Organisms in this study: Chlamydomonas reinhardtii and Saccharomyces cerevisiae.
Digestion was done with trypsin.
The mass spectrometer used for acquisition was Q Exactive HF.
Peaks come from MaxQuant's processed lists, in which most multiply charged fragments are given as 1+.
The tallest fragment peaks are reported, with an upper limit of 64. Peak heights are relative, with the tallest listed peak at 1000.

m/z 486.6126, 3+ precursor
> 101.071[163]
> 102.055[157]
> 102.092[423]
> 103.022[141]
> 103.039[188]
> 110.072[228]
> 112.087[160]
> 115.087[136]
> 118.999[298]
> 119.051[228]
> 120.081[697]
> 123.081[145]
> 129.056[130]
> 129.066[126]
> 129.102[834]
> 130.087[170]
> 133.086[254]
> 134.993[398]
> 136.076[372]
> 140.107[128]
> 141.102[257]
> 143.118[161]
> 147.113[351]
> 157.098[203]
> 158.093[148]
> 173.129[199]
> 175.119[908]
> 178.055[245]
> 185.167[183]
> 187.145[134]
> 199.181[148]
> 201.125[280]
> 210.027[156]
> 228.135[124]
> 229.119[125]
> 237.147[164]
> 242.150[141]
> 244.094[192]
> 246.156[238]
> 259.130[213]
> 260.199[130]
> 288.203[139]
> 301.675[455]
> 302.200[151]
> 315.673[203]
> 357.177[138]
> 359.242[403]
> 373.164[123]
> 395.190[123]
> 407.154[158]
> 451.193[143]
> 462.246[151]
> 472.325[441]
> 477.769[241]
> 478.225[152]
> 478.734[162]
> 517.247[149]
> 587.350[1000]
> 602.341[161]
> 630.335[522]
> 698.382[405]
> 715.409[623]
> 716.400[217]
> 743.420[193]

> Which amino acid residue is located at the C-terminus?
Arginine (R)

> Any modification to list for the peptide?
No modifications to list.

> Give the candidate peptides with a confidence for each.
* PAPHGGILQDLIAR (0.99)

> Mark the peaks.
  101.071 imm. Q
  110.072 imm. H
  112.087 imm. R-17
  141.102 a2
  158.093 y1-17
  175.119 y1
  228.135 internal-GGI
  246.156 y2
  259.130 b6(2+)
  315.673 b7(2+)
  357.177 internal-LQD
  359.242 y3
  462.246 internal-PHGGI
  472.325 y4
  517.247 b6
  587.350 y5
  602.341 a7
  630.335 b7
  698.382 y6-17
  715.409 y6
  743.420 b8

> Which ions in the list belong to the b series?
b6, b7 and b8.

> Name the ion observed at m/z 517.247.
The ion observed at m/z 517.247 is b6. It represents the first 6 residues (PAPHGG), charge 1+.

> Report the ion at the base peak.
Ion: y5. m/z: 587.350. Corresponds to the last 5 residues (DLIAR), charge 1+.

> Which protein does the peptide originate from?
Sulfate adenylyltransferase (MET3, P08536, Saccharomyces cerevisiae), residues 2 to 15.